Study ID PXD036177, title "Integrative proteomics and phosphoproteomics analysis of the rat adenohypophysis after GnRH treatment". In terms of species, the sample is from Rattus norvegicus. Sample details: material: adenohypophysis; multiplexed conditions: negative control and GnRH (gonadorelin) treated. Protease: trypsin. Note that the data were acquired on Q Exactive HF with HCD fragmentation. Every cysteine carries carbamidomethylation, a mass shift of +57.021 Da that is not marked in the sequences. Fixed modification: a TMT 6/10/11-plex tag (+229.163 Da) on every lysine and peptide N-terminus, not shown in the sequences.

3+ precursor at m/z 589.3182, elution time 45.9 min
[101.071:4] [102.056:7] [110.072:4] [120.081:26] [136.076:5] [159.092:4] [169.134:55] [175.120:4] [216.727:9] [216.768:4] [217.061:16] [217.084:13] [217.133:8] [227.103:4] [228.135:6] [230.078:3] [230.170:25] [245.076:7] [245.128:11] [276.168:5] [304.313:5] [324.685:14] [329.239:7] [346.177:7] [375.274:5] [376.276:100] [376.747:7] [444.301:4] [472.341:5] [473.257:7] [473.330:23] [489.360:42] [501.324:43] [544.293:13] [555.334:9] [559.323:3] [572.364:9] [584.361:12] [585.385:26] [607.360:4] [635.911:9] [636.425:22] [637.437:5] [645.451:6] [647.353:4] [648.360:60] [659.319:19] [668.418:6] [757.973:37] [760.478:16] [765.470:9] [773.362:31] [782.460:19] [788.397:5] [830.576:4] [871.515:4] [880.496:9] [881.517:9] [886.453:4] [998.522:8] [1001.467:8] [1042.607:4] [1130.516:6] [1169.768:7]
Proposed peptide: GGEADNLDEFLK
P(correct): 0.99
Close rivals: none in contention
Mods: only the fixed ones; Molecular formula: C72[13C]8H126N16[15N]2O26; Precursor mass error: +1.6 ppm; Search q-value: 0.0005; Protein's organism: Rattus norvegicus; Observed mass: 1764.933 Da
Annotated peaks: E immonium = 102.056, F immonium = 120.081, cleaved tag = 230.170, y(1) = 376.276, b(3) = 473.257, y(2) = 489.360, b(4) = 544.293, y(3) = 636.425, y(9)^2 = 647.353, b(5) = 659.319, y(4) = 765.470, b(6) = 773.362, y(5) = 880.496, b(7) = 886.453, b(8) = 1001.467, b(9) = 1130.516